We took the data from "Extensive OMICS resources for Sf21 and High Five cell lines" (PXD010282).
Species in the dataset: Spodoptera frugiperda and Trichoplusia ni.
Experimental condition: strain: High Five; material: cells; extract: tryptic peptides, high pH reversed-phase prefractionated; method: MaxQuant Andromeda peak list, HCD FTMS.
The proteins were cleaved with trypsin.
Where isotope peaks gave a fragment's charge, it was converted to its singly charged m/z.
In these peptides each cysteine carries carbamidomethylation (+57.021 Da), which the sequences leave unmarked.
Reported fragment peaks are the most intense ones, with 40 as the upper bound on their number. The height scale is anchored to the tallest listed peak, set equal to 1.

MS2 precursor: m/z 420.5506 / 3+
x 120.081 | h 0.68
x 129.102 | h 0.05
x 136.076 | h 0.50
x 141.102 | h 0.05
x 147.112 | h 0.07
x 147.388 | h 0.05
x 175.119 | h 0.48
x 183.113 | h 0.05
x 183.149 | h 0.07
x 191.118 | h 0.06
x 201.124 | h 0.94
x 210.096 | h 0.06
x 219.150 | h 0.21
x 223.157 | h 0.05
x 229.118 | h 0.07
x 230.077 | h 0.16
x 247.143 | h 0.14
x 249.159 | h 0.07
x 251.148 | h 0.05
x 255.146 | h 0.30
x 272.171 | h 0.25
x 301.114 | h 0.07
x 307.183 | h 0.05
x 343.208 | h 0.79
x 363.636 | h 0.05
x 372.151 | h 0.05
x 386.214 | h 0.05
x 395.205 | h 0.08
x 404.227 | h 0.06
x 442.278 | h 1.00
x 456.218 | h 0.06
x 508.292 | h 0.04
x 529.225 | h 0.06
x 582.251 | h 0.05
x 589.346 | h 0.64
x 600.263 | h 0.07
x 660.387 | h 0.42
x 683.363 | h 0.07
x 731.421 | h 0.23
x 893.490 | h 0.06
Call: DLGGDAAAFVAPR (prob. 0.99)
Modifications: none; Molecular formula: C55H86N16O18; Mass error: -0.5 ppm; Intensity explained: 79%; Bond coverage: 8 of 12; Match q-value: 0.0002; Precursor neutral mass: 1258.630 Da; Order not fixed by the main ion series: D1-L2, G3-A6
Assigned peaks:
| m/z | ion |
|---|---|
| 442.278 | y4 |
| 201.124 | a2 |
| 343.208 | y3 |
| 120.081 | imm F |
| 589.346 | y5 |
| 175.119 | y1 |
| 660.387 | y6 |
| 255.146 | y2-NH3 |
| 272.171 | y2 |
| 731.421 | y7 |
| 219.150 | FV-CO internal |
| 230.077 | GGD internal |
| 247.143 | FV internal |
| 600.263 | b7 |
| 301.114 | GGDA internal |
| 229.118 | b2 |
| 529.225 | b6 |
| 582.251 | b7-H2O |